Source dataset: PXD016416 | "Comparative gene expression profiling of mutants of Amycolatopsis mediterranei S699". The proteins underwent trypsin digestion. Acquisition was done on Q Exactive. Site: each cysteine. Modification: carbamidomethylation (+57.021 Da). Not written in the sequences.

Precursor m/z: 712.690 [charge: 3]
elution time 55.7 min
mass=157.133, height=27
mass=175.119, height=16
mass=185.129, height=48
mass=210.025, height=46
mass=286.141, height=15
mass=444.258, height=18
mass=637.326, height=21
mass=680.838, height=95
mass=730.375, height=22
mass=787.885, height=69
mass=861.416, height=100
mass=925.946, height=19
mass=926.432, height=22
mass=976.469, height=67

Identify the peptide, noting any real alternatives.
LATEFDVSAEADNLRDTIR - firm

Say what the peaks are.
y1 +R: 175.119
y7^2: 444.258
y11^2: 637.326
y12^2 +S: 680.838
y13^2 +V: 730.375
y14^2 +D: 787.885
y15^2 +F: 861.416
y16^2 +E: 925.946
y17^2 +T: 976.469
b2 +LA: 185.129
a2: 157.133

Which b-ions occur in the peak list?
b2.